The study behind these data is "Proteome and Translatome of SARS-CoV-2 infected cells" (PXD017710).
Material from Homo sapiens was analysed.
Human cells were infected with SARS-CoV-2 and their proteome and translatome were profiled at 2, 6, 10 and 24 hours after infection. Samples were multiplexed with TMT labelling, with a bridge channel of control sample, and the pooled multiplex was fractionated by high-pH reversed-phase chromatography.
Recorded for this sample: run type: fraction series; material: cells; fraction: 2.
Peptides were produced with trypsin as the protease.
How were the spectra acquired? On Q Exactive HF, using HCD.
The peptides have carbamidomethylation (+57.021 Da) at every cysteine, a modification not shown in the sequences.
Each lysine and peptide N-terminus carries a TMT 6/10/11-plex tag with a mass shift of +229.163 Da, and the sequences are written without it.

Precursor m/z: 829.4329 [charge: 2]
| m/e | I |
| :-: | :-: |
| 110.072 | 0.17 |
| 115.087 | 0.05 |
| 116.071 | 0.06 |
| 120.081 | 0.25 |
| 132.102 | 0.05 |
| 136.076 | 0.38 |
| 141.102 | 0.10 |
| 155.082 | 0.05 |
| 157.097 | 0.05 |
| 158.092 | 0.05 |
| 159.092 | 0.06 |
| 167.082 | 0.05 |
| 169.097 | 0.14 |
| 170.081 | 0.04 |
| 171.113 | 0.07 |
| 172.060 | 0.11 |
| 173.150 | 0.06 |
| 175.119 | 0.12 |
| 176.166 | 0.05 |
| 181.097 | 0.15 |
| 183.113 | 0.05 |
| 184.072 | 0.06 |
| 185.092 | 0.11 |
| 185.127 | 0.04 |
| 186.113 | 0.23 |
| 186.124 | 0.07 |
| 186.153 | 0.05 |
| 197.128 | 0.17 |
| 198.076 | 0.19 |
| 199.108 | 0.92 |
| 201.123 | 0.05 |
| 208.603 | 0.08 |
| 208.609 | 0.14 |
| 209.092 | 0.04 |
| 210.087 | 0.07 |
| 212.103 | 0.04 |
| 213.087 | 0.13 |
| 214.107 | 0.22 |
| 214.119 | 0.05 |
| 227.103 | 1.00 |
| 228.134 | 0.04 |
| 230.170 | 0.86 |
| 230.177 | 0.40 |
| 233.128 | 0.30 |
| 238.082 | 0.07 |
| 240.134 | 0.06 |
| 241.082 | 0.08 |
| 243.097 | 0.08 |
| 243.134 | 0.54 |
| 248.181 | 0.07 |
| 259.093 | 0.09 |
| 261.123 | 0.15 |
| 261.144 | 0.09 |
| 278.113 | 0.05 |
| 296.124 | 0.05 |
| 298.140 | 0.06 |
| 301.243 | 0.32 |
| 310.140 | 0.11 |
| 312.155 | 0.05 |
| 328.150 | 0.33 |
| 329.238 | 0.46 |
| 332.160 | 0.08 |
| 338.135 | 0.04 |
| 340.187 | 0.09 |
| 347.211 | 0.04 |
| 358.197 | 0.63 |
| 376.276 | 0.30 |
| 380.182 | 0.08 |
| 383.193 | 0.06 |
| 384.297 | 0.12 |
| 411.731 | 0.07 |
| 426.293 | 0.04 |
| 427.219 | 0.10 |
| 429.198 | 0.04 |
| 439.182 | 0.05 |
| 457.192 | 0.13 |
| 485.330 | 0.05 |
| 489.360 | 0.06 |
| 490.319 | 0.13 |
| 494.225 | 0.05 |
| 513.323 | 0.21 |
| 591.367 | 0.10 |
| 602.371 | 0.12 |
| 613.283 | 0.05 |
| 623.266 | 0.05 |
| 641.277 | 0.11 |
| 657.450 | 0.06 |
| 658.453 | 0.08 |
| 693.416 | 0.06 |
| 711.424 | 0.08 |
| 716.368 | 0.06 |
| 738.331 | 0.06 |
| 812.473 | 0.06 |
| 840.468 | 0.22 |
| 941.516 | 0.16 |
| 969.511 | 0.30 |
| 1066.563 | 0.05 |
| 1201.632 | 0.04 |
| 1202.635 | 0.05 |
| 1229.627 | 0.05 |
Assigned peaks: 132.102 -> y1, 261.144 -> y2, 358.197 -> y3, 329.238 -> b1, 426.293 -> b2, 513.323 -> b3, 711.424 -> b5, 840.468 -> b6, 969.511 -> b7, 1066.563 -> b8, 1229.627 -> b9, 243.134 -> y2-H2O, 340.187 -> y3-H2O, 693.416 -> b5-H2O, 301.243 -> a1, 485.330 -> a3, 812.473 -> a6, 941.516 -> a7, 1201.632 -> a9, 298.140 -> int. APE, 310.140 -> int. PTE-H2O, 328.150 -> int. PTE, 332.160 -> int. PYA, 383.193 -> int. PSPT, 457.192 -> int. PTEE, 641.277 -> int. PSPTEE, 136.076 -> imm(Y), 230.170 -> tag ion, 1202.635 -> a9 iso1
Likeliest peptide: VPSPTEEPYAPEL (0.99)
PTMs: only the fixed ones | Error: +3.8 ppm | Source protein: Molybdate-anion transporter (MFSD5, Q6N075) | Residues: 438-450 | Organism: Homo sapiens | Observed mass: 1656.851 Da | Residues whose order the peaks leave open: P4-T5